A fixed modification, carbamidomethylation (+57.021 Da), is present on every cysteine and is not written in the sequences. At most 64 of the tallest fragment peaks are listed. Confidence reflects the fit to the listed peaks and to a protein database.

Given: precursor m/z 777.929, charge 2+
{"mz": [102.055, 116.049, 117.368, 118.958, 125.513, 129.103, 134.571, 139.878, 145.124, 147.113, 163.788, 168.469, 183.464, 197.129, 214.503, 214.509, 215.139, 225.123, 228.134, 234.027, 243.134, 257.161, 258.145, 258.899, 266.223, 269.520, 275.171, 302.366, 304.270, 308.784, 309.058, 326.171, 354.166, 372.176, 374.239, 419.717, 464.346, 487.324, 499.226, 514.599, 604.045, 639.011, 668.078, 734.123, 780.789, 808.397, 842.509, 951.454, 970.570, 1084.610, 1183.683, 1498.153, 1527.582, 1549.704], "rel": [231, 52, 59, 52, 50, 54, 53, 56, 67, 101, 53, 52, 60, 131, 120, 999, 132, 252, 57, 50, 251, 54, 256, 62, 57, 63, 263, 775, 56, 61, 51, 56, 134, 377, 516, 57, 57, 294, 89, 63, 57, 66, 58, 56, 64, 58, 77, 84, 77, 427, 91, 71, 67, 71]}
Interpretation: ELEVNQQQVIVQK
Chance of being right: 99%
Formula: C67H115N19O23
Bond coverage: 9 of 12
Fragment ions:
y3	374.239
y9	1084.610
b3	372.176
y4	487.324
y2	275.171
y2-NH3	258.145
b2-H2O	225.123
b2	243.134
a1	102.055
b3-H2O	354.166
a2	215.139
y1	147.113
y10	1183.683
internal NQQQ	499.226
b8-H2O	951.454
y8	970.570
y7	842.509
internal QV	228.134
y2-H2O	257.161
y1-H2O	129.103

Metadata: Source organism: Legionella pneumophila. The protein sample was treated with trypsin for digestion. Precursors were fragmented using HCD; instrument: Q Exactive.